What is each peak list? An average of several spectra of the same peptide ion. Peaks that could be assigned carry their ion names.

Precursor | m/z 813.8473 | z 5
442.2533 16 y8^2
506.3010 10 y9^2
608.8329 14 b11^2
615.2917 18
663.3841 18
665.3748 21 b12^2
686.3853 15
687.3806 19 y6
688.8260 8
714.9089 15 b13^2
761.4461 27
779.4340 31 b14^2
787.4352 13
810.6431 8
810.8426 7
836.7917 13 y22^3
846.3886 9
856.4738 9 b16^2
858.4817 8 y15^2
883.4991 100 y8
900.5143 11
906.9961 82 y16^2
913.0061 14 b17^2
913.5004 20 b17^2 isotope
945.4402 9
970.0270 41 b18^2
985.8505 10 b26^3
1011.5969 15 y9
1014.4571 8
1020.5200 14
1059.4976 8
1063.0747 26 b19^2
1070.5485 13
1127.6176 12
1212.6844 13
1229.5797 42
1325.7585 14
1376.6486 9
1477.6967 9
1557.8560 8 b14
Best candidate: GVVTRFGKFSHLVEPGLNWKPTFIDEVKPVNVEAVR (0.90)
Modified residues: none
Elemental formula: C189H294N50O50
Matched intensity: 62%
Protein: Modulator of FtsH protease HflK (hflK, P0ABC7)
Location: 106-141
Organism: Escherichia coli

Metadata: The sample is from Escherichia coli. Fragmentation type: HCD.